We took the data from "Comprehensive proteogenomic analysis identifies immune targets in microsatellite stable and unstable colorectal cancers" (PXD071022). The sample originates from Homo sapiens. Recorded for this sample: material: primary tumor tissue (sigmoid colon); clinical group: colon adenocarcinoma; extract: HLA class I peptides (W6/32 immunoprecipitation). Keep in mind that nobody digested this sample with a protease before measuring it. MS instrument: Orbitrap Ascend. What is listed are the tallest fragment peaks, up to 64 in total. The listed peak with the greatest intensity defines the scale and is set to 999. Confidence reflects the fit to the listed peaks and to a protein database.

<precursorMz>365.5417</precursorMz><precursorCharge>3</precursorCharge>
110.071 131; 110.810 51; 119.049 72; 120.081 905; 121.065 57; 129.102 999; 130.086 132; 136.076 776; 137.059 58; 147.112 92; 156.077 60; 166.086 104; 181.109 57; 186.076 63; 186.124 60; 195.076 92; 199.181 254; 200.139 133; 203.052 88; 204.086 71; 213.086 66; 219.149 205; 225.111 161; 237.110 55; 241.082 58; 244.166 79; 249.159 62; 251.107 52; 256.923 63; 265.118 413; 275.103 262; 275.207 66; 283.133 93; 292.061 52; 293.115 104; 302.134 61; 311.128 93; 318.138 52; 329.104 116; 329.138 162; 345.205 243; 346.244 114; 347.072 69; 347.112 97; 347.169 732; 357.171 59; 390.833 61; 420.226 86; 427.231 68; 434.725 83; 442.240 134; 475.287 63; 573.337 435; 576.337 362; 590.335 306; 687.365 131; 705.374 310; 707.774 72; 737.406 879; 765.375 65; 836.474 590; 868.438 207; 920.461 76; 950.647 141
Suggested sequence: LIYETEAKK (99%)
Formula: C50H83N11O16
Precursor mass error: +1.2 ppm
Share of listed intensity explained: 31%
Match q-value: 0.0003
Protein match: RNA-binding protein 25 (RBM25, P49756)
Residues whose order the peaks leave open: none
Ion assignments: y1-H2O 129.102, y1-NH3 130.086, immonium Y 136.076, y1 147.112, a2 199.181, y2 275.207, int(TEA) 302.134, y3 346.244, y7++ 434.725, y4 475.287, y5 576.337, y6-H2O 687.365, y6 705.374, y7 868.438